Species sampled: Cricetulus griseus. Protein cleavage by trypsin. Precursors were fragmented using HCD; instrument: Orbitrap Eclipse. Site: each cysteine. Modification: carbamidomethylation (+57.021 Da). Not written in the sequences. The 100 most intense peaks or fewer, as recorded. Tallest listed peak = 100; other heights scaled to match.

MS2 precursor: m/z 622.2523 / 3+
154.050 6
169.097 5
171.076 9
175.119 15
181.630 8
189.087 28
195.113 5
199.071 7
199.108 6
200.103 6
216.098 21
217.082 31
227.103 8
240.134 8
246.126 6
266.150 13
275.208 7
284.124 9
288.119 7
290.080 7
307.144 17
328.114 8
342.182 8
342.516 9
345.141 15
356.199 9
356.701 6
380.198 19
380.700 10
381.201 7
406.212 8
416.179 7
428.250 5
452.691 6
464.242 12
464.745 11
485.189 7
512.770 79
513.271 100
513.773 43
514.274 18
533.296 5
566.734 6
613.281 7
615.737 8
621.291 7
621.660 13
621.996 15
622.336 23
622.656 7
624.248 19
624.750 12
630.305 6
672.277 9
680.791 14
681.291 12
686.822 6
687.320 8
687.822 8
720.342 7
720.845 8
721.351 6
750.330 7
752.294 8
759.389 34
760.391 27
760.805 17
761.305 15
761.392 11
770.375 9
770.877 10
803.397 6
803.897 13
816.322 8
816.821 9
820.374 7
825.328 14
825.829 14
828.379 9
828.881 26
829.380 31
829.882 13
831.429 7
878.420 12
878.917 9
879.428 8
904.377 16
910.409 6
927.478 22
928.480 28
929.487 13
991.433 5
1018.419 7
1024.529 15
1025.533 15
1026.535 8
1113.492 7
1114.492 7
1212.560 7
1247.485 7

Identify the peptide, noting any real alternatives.
TNECLDNNGGCSHVCK
Assignment confidence: confident
Alternative assignments: -

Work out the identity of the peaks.
| m/z | ion |
|---|---|
| 199.071 | b2-NH3 |
| 216.098 | b2 |
| 307.144 | y2 |
| 328.114 | b3-NH3 |
| 345.141 | b3 |
| 406.212 | y3 |
| 452.691 | y8^2 |
| 566.734 | y10^2 |
| 613.281 | y5-NH3 |
| 615.737 | y11-NH3^2 |
| 624.248 | y11^2 |
| 624.750 | y11^2 M+1 |
| 630.305 | y5 |
| 672.277 | y12-NH3^2 |
| 680.791 | y12^2 |
| 681.291 | y12^2 M+1 |
| 752.294 | y13-NH3^2 |
| 760.805 | y13^2 |
| 761.305 | y13^2 M+1 |
| 816.322 | y14-H2O^2 |
| 816.821 | y14-NH3^2 |
| 825.328 | y14^2 |
| 825.829 | y14^2 M+1 |
| 904.377 | y8 |
| 1018.419 | y9 |
| 1247.485 | y11 |

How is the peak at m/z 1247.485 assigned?
Ion y11 is the peak at m/z 1247.485: the last 11 residues (DNNGGCSHVCK), charge 1+.

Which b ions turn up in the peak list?
b2 and b3.

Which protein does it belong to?
Low-density lipoprotein receptor (LDLR, P35950), residues 316 to 331; the same sequence is also encoded elsewhere (other genes: 2).